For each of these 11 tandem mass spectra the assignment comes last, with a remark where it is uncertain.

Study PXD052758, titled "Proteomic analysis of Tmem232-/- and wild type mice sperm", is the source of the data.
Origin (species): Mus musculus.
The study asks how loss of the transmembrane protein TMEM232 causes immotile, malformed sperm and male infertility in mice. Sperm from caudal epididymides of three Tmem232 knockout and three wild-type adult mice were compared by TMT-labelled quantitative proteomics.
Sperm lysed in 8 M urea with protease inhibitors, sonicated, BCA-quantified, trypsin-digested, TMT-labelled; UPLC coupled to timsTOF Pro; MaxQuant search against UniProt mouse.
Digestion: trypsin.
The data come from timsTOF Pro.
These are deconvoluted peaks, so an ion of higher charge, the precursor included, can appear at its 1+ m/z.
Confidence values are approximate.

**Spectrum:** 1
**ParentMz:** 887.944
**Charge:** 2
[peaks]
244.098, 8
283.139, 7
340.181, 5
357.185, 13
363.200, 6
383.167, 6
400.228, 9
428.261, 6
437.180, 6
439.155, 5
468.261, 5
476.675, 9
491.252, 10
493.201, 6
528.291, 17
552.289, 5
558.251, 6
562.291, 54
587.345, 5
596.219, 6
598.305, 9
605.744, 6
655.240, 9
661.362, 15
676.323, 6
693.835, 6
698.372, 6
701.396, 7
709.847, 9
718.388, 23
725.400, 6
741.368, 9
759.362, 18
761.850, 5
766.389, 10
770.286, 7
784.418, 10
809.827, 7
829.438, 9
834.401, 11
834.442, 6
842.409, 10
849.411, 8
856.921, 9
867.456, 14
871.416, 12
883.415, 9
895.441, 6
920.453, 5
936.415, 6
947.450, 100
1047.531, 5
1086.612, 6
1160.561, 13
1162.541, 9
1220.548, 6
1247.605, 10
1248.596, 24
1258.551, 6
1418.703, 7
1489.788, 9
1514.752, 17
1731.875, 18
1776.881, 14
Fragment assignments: y3+ = 363.200; y4+ = 491.252; y5+ = 562.291; y6+ = 661.362; y7+ = 718.388; y9+ = 947.450; y11+ = 1160.561; y12+ = 1247.605; y13+ = 1418.703; y13++ = 709.847; y14++ = 766.389; b3+ = 357.185; b4+ = 528.291; y14-NH3+ = 1514.752; b5-NH3+ = 598.305; b14-H2O++ = 741.368
Leading candidate: GWLK[Carbamyl]SNVNDGVAQSTR (90%)
Mods: carbamylation on K4; Elemental formula: C74H119N25O26; Monoisotopic mass: 1773.8758 Da; Observed mass: 1773.873 Da

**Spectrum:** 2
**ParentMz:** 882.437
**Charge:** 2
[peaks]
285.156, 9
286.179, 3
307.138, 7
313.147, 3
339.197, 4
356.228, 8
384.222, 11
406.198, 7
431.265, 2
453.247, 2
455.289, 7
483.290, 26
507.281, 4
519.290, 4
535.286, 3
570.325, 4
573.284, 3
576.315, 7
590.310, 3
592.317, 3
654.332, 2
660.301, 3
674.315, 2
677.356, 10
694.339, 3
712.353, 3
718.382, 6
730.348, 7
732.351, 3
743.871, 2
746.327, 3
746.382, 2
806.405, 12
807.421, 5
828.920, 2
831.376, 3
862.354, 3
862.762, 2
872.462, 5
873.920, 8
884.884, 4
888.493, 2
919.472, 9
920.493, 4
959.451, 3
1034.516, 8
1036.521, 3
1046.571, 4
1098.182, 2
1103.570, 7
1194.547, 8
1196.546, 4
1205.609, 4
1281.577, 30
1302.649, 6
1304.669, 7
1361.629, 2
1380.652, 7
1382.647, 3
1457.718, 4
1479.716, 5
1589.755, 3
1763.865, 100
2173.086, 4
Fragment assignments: y2+ = 307.138; y4+ = 519.290; y5+ = 576.315; y6+ = 677.356; y7+ = 806.405; y9+ = 1034.516; y10+ = 1194.547; y11+ = 1281.577; y12+ = 1380.652; y13+ = 1479.716; b3+ = 285.156; b4+ = 384.222; b5+ = 483.290; b6+ = 570.325; b7+ = 730.348; b14+ = 1457.718; y14-H2O+ = 1589.755; b7-H2O+ = 712.353; a4+ = 356.228; p-NH3++ = 873.920; p+ = 1763.865
Leading candidate: VGQVVSC[Carbamidomethyl]N[Deamidated]LETGLVC[Carbamidomethyl]K (99%)
Mods: carbamidomethylation on C7, deamidation on N8 and carbamidomethylation on C15; Elemental formula: C73H126N20O26S2; Monoisotopic mass: 1762.8594 Da; Observed mass: 1762.859 Da

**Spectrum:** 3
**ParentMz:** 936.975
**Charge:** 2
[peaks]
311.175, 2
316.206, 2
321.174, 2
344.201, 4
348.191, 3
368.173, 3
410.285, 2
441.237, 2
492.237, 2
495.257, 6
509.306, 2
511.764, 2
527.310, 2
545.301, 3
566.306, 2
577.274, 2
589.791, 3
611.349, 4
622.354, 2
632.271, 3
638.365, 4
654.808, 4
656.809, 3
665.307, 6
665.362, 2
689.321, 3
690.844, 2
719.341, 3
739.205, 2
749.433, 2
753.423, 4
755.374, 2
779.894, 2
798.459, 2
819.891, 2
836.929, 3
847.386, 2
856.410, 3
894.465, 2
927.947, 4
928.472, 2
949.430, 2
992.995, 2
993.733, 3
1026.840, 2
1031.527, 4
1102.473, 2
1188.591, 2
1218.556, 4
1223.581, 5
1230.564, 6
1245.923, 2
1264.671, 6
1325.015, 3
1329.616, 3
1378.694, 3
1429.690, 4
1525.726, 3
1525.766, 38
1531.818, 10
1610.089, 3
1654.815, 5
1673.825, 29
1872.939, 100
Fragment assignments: y4+ = 495.257; y5+ = 632.271; y10+ = 1230.564; y11+ = 1329.616; y11++ = 665.307; y13+ = 1525.766; y14++ = 836.929; b3+ = 348.191; b12+ = 1378.694; y11-NH3++ = 656.809; y14-H2O+ = 1654.815; p-NH3++ = 928.472; p+ = 1872.939
Leading candidate: SLFPVVLEQLDDYNAK and a sodium ion in place of a proton (+21.982 Da), position not fixed by the fragments (30%); else another sequence or form (70%)
Observed mass: 1871.935 Da

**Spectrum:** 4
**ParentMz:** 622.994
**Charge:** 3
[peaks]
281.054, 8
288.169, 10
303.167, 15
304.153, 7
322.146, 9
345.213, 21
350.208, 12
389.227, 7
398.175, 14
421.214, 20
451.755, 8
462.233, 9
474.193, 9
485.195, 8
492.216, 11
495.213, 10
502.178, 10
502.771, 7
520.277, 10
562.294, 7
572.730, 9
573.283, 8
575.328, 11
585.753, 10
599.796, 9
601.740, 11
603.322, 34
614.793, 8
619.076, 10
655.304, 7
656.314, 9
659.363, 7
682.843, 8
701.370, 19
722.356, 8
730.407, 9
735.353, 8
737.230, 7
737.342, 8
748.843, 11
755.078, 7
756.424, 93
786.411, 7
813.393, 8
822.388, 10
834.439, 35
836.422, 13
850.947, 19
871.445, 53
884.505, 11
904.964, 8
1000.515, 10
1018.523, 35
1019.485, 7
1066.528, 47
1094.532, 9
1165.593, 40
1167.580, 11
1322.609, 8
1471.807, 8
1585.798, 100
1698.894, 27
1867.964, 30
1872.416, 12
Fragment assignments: y3+ = 345.213; y7+ = 834.439; y9+ = 1066.528; y10+ = 1165.593; y12++ = 701.370; y14+ = 1585.798; y15+ = 1698.894; b6+ = 603.322; b9++ = 451.755; b9-H2O+ = 884.505; a6+ = 575.328
Leading candidate: [Delta:H(2)C(2)]-AALPSHVVTMLDNFPTK (85%); else another sequence or form (15%)
Mods: an acetaldehyde adduct on the N-terminus; Monoisotopic mass: 1865.9710 Da; Observed mass: 1865.960 Da

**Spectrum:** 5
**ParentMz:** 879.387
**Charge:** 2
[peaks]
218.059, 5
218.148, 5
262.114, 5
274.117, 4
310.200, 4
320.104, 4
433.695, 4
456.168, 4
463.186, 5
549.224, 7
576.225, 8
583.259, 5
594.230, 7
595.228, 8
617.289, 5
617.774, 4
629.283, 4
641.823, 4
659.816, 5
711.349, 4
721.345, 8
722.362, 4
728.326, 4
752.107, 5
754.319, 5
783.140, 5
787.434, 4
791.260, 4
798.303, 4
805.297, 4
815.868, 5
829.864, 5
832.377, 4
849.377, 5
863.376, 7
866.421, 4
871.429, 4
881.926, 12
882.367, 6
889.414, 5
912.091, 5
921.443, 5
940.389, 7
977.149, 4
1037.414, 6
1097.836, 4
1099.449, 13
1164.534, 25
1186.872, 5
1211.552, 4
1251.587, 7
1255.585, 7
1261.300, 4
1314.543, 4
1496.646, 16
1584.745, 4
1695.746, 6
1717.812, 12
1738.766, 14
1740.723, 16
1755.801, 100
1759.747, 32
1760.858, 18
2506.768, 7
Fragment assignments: y2+ = 218.148; y6+ = 721.345; y10+ = 1164.534; y11+ = 1251.587; y13+ = 1496.646; b2+ = 262.114; b5+ = 594.230; b9+ = 1037.414; y7-NH3+ = 832.377; y11-H2O++ = 617.289; y11-NH3++ = 617.774; b5-H2O+ = 576.225
Leading candidate: NFMNSPM[Oxidation]AQADW[Dioxidation]VAK (25%); else NFMNSP[Oxidation]MAQADW[Dioxidation]VAK (10%); else another sequence or form (65%)
The peaks do not settle the modification site.
Observed mass: 1756.759 Da

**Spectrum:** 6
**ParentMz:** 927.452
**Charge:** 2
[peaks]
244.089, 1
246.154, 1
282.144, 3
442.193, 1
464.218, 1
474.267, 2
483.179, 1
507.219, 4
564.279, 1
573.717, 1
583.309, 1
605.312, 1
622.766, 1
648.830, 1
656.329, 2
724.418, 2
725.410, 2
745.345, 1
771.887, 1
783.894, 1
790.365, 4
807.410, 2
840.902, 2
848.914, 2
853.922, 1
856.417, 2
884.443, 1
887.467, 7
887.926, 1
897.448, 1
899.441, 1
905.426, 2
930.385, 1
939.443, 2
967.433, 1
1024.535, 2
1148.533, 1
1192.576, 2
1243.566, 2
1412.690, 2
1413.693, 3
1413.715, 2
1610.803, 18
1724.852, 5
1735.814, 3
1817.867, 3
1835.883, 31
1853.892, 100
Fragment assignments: y2+ = 246.154; y4+ = 474.267; y6+ = 724.418; y7+ = 887.467; y8+ = 1024.535; y11++ = 656.329; y12+ = 1412.690; y14+ = 1610.803; y15+ = 1724.852; b2+ = 244.089; b4+ = 442.193; b9+ = 967.433; b11+ = 1243.566; y15-H2O++ = 853.922; p+ = 1853.892
Leading candidate: ENPTTVMGHYLHEVAR (75%); else another sequence or form (25%)
Observed mass: 1852.889 Da

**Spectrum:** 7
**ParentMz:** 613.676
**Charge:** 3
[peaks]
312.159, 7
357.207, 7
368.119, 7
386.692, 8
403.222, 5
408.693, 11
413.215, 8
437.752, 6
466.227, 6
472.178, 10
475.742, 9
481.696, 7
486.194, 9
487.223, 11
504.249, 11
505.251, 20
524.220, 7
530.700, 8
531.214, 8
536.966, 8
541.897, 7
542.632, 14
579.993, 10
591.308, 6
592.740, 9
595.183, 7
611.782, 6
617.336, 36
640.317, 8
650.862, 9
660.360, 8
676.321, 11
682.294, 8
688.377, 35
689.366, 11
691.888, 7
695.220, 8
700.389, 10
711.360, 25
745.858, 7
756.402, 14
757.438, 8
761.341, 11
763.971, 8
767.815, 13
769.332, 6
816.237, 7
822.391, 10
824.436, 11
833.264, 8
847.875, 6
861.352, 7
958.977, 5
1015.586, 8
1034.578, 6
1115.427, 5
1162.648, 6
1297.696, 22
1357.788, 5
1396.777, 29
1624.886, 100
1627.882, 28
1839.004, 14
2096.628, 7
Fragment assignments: nothing assigned
Leading candidate: unassigned
Observed mass: 1838.006 Da

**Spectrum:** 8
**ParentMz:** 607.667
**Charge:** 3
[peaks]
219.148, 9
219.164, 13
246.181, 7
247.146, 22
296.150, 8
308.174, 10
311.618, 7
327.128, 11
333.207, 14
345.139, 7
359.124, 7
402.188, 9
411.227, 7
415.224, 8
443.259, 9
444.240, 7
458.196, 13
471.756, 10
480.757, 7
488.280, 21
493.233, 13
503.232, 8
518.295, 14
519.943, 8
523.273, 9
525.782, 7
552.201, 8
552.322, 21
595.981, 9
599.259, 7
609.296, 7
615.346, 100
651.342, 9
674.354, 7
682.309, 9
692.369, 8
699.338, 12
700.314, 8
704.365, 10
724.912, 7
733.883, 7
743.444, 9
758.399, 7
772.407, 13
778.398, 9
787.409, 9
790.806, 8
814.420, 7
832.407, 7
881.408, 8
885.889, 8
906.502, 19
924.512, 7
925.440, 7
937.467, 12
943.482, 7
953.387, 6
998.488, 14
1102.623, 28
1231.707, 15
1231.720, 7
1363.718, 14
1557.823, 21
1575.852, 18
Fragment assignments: y2+ = 246.181; y5+ = 518.295; y6+ = 615.346; y6++ = 308.174; y7+ = 743.444; y8+ = 906.502; y10+ = 1102.623; b2+ = 247.146; y4-H2O+ = 443.259; y4-NH3+ = 444.240; b14-H2O+ = 1557.823; a2+ = 219.148; int(QTD-H2O) = 327.128; int(QTD) = 345.139
Leading candidate: FVQTDKPVYKPGQSVK (90%)
Mods: none; Elemental formula: C84H133N21O24; Monoisotopic mass: 1819.9832 Da; Observed mass: 1819.979 Da

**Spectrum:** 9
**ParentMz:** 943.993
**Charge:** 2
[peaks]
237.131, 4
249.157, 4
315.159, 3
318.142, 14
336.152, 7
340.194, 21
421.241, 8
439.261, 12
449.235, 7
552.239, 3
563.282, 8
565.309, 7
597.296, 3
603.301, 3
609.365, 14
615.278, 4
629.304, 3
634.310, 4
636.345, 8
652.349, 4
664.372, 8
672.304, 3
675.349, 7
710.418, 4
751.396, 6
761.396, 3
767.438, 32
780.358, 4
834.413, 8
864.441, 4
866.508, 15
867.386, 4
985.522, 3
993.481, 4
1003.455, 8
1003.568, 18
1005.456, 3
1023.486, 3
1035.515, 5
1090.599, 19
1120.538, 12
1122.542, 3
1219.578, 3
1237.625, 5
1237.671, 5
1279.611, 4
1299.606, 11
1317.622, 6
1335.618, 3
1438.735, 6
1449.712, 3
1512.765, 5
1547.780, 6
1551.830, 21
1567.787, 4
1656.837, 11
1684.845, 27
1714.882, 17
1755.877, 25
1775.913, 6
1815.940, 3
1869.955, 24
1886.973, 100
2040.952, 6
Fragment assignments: y3+ = 340.194; y4+ = 439.261; y6+ = 609.365; y7+ = 710.418; y8+ = 767.438; y9+ = 866.508; y10+ = 1003.568; y11+ = 1090.599; y12+ = 1237.671; y14+ = 1438.735; y15+ = 1551.830; y16+ = 1714.882; y17+ = 1815.940; b3+ = 336.152; b4+ = 449.235; b5+ = 563.282; b10+ = 1120.538; b13+ = 1335.618; b15+ = 1547.780; b16+ = 1684.845; b17+ = 1755.877; b3-H2O+ = 318.142; b7-NH3+ = 780.358; b8-NH3+ = 867.386; b9-H2O+ = 1003.455; b13-H2O+ = 1317.622; b16-NH3++ = 834.413; a4+ = 421.241; a16+ = 1656.837; p+ = 1886.973
Leading candidate: ATYLNSFSHVGTGIVHAI (99%)
Mods: none; Elemental formula: C86H131N23O25; Monoisotopic mass: 1885.9686 Da; Observed mass: 1885.971 Da

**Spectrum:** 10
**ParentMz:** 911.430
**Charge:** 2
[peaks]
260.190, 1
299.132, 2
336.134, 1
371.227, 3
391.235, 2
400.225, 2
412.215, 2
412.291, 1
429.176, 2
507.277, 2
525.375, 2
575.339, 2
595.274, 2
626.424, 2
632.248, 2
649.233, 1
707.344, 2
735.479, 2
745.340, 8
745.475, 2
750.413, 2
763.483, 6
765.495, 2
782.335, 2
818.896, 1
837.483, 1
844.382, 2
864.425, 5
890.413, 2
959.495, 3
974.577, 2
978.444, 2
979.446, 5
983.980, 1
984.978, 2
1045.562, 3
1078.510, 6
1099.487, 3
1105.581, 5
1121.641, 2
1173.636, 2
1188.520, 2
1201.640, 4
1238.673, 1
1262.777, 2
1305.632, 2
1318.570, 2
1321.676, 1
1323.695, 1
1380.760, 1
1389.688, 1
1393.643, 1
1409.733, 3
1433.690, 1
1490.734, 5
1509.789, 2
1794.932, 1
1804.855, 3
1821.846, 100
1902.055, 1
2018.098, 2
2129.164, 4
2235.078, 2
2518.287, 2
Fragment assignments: y2+ = 260.190; y3+ = 391.235; y9+ = 978.444; b3+ = 336.134; b6+ = 632.248; b7+ = 745.340; b8+ = 844.382; b12+ = 1188.520; b11-H2O+ = 1099.487; p+ = 1821.846
Leading candidate: MGFP[Oxidation]S[Dehydrated]NIVDSAAENMIK (30%); else M[Oxidation]GFPS[Dehydrated]NIVDSAAENMIK (10%); else another sequence or form (60%)
The peaks do not settle the modification site.
Observed mass: 1820.845 Da

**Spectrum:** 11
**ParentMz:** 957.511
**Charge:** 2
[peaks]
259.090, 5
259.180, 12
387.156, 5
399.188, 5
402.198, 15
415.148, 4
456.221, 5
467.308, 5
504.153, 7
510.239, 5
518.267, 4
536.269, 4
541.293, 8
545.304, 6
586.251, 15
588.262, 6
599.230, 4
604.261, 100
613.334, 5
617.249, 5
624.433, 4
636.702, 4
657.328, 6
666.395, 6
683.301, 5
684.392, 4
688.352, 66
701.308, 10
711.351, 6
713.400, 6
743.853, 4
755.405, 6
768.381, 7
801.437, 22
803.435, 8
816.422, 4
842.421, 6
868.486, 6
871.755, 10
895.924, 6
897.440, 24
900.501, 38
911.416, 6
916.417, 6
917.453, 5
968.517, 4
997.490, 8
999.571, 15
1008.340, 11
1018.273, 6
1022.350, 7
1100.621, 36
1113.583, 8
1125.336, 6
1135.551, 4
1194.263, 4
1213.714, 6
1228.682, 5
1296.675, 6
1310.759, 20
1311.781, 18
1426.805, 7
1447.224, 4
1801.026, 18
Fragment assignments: y6+ = 688.352; y7+ = 801.437; y8+ = 900.501; y9+ = 999.571; y10+ = 1100.621; y11+ = 1213.714; y12+ = 1310.759; y13++ = 713.400; b3+ = 402.198; b5+ = 604.261; b6+ = 701.308; b10+ = 1113.583; b5-H2O+ = 586.251; b6-H2O+ = 683.301; b8-H2O+ = 897.440; a2+ = 259.180; int(EE) = 259.090; int(DSDP) = 415.148
Leading candidate: [Delta:H(2)C(2)]-LFDSDPITVVLPEEVSK (90%)
Mods: an acetaldehyde adduct on the N-terminus; Monoisotopic mass: 1913.0034 Da; Observed mass: 1913.007 Da